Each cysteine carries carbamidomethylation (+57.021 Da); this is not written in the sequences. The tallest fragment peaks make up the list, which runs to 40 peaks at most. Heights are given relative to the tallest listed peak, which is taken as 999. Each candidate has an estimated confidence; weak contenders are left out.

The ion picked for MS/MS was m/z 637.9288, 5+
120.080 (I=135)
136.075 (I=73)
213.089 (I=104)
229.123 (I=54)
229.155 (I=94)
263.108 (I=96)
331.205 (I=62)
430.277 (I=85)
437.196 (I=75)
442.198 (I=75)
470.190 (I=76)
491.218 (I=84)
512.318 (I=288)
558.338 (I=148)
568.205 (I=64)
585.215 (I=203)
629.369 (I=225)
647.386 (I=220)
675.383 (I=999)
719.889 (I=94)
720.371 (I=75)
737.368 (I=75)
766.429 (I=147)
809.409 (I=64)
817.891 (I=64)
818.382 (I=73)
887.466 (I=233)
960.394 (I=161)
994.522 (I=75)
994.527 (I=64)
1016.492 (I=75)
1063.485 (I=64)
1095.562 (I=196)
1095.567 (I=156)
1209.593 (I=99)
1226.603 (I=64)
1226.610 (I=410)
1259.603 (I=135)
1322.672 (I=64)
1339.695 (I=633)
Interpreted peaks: 331.21 [y3 +GVR], 430.28 [y4 +V], 558.34 [y5 +Q], 629.37 [y6 +A], 766.43 [y7 +H], 994.52 [y9 +NN], 1095.57 [y10 +T], 1226.60 [y11 +M], 1339.70 [y12 +L], 719.89 [y13^2 +V], 512.32 [b4], 675.38 [b5 +Y], 887.47 [b7 +PD], 1016.49 [b8 +E], 1259.60 [b10 +QD], 817.89 [b13^2 +LFD], 1209.59 [y11-17], 1322.67 [y12-17], 647.39 [a5], 213.09 [int(PD)], 470.19 [int(PDEQ)], 491.22 [int(DLFD)], 585.22 [int(PDEQD)], 120.08 [Imm-F], 136.08 [Imm-Y]
Putative peptide: LRELYPDEQDLFDIVLMTNNHAQVGVR (confidence 0.99)
Mods: none
Precursor mass error: +3.2 ppm
Share of listed intensity explained: 73%
Cleavages seen: 16 of 26
Precursor neutral mass: 3184.608 Da
Residues whose order the peaks leave open: L1-L4, P6-D7, Q9-D10, L11-D13, G25-R27

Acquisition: Sample source (organism): Sus scrofa domesticus. Conditions of this sample: material: spermatozoa. Protease used: trypsin. MS/MS acquired on TripleTOF 5600.